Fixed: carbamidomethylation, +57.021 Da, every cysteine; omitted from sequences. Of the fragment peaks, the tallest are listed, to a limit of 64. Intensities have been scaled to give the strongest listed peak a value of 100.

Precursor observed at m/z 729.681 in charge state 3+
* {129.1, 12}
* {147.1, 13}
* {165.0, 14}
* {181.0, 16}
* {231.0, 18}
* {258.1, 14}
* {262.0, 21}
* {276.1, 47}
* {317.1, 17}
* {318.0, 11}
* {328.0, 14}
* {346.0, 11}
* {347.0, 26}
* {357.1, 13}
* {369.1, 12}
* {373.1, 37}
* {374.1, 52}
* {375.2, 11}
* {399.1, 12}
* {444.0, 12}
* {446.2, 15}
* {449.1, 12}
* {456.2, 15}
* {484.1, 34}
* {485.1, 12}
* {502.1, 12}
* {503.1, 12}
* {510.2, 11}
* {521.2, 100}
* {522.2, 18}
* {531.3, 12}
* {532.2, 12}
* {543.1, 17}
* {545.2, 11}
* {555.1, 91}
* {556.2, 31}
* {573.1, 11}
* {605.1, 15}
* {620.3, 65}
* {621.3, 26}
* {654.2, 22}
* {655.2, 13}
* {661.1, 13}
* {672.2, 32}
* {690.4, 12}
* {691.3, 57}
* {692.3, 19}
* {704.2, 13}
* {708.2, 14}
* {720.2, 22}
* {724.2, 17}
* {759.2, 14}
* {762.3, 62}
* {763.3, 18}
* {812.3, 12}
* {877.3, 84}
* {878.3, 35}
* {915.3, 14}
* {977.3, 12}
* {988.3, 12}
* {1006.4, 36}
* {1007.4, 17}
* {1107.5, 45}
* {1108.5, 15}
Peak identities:
147.1	y1
317.1	y3
374.1	y4
521.2	y5
620.3	y6
691.3	y7
762.3	y8
877.3	y9
1006.4	y10
1107.5	y11
502.1	b4
573.1	b5
672.2	b6
759.2	b7
357.1	y4-NH3
484.1	b4-H2O
555.1	b5-H2O
915.3	b9-H2O
704.2	b13-H2O(2+)
346.0	a3
375.2	y4 M+1
522.2	y5 M+1
556.2	b5-H2O M+1
621.3	y6 M+1
692.3	y7 M+1
763.3	y8 M+1
878.3	y9 M+1
1007.4	y10 M+1
1108.5	y11 M+1
Likeliest peptide: EPFQAVSSSM[Oxidation]TEDAAVFGGLK, probability 99%
PTMs: oxidation on M10 | Theoretical neutral mass: 2186.0202 Da | Matched intensity: 63% | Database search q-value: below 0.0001 | Source protein: Nitrogenase molybdenum-iron protein beta chain (nifK, O84930) | Species: Trichodesmium erythraeum | Neutral mass: 2186.021 Da | Order taken from the database: E1-Q4, S8-M10, G19-L20

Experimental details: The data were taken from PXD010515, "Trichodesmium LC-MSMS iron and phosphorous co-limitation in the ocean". The biological material was derived from Trichodesmium erythraeum IMS101. The sample: strain: IMS101. Digestion: trypsin. The mass spectrometer used for acquisition was Orbitrap Fusion. Fragment m/z values are accurate only to about 0.5.